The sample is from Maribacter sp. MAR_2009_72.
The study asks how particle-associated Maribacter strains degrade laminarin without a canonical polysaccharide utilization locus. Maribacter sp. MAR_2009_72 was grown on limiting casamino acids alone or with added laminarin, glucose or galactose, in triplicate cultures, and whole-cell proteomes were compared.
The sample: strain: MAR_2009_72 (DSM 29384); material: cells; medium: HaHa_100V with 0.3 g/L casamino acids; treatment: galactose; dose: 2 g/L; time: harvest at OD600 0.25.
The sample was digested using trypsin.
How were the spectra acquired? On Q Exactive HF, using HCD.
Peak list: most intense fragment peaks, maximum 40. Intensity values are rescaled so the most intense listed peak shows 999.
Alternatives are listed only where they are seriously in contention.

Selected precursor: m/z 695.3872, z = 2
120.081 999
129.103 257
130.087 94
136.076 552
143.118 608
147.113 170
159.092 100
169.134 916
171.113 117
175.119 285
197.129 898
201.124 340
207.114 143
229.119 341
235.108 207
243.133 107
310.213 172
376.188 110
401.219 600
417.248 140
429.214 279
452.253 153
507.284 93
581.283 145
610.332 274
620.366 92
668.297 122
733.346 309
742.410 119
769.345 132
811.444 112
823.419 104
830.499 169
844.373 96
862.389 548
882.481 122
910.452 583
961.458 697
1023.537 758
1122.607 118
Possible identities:
1. GIPVISEIEFASK: near certain, 99%
Elemental formula: C64H104N14O20
Theoretical neutral mass: 1388.7551 Da
Precursor mass error: +3.4 ppm
Bond coverage: 7 of 12
Labelled peaks: 120.08 -> F immonium, 129.10 -> y1-H2O, 130.09 -> y1-NH3, 143.12 -> a2, 147.11 -> y1, 171.11 -> b2, 310.21 -> internal-IPV, 452.25 -> y4, 610.33 -> y11(2+), 823.42 -> y7, 910.45 -> y8, 1023.54 -> y9, 1122.61 -> y10